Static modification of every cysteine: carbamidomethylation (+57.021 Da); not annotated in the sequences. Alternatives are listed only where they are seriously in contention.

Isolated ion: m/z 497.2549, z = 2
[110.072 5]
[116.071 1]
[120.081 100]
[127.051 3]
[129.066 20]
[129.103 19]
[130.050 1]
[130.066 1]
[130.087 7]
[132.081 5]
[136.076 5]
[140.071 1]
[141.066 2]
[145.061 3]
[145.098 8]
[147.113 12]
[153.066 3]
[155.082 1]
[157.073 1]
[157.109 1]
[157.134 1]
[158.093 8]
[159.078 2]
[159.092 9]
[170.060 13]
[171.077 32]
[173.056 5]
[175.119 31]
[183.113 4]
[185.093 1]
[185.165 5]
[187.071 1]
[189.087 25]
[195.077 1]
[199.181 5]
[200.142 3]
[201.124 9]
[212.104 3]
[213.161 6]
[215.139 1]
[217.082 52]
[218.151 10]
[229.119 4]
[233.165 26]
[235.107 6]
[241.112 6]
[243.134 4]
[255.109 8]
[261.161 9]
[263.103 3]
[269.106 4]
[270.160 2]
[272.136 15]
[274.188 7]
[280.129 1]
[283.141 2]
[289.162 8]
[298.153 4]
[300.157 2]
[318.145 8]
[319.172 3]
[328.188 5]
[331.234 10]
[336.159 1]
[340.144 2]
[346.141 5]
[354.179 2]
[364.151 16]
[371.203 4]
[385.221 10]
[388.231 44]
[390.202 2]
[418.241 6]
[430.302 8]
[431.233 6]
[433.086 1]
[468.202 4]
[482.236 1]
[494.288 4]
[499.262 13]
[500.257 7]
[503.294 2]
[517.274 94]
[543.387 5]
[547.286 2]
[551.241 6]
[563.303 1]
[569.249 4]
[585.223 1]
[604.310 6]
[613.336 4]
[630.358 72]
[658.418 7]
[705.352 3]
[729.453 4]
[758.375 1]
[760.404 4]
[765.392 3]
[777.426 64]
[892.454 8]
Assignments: 120.081 -> immonium F; 157.109 -> y1-18; 158.093 -> y1-17; 175.119 -> y1; 189.087 -> a2; 201.124 -> internal EV-28; 215.139 -> internal LE-28; 217.082 -> b2; 229.119 -> internal EV; 233.165 -> internal FL-28; 235.107 -> internal DF-28; 243.134 -> internal LE; 261.161 -> internal FL; 263.103 -> internal DF; 272.136 -> y2-17; 289.162 -> y2; 336.159 -> a3; 346.141 -> b3-18; 364.151 -> b3; 371.203 -> y3-17; 388.231 -> y3; 390.202 -> internal FLE; 499.262 -> y4-18; 517.274 -> y4; 613.336 -> y5-17; 630.358 -> y5; 705.352 -> b6; 760.404 -> y6-17; 777.426 -> y6; 892.454 -> y7
Call: TDFLEVNR
Confidence: confident, 99%
Chemical formula: C43H68N12O15 | Precursor mass error: +2.6 ppm | Matched intensity: 64% | Backbone bonds with an ion: 7 of 7 | Protein match: Phenylethanolamine N-methyltransferase (PNMT, P11086) | Precursor neutral mass: 992.495 Da

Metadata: The material is from Homo sapiens. The method of fragmentation was HCD.